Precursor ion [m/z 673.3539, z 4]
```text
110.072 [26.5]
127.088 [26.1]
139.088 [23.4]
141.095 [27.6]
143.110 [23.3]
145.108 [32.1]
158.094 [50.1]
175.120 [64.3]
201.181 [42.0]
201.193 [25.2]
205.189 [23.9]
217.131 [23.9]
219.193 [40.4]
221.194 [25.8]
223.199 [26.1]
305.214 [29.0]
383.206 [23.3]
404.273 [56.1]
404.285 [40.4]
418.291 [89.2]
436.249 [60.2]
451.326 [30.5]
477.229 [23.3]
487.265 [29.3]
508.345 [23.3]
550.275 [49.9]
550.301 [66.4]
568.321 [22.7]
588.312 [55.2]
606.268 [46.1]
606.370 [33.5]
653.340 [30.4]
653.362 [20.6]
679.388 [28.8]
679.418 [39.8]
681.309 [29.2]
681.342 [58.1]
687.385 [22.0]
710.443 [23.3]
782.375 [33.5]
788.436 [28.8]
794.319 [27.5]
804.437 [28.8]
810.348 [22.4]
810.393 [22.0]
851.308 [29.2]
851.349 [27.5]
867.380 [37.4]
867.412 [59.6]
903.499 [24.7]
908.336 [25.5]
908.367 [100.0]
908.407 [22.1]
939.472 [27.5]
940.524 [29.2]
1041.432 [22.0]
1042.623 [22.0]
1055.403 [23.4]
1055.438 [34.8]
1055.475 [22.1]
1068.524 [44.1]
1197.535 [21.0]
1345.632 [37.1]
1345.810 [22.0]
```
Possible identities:
1. [iTRAQ8plex]-VTTM[Oxidation]DAELEFAIQPNTTGK[iTRAQ8plex], 90%
Elemental formula: C103[13C]14H192N28[15N]2O39S | Theoretical neutral mass: 2689.4094 Da | Precursor mass error: -8.5 ppm | Backbone bonds with an ion: 7 of 18 | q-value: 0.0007 | Measured neutral mass: 2689.386 Da | Residues the ladder does not order: M4-A6, L8-N15
Marked peaks: {"305.214": "whole tag", "404.285": "b1", "451.326": "y1", "508.345": "y2", "606.370": "b3", "710.443": "y4", "903.499": "y14-NH3²⁺", "939.472": "b6", "1068.524": "b7"}

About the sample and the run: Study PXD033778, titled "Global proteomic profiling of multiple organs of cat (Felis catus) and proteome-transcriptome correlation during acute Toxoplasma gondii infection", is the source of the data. This one is from Felis catus. Sample details: time: 7 days post-infection. Digestion of the proteins employed trypsin. The mass spectrometer was TripleTOF 5600.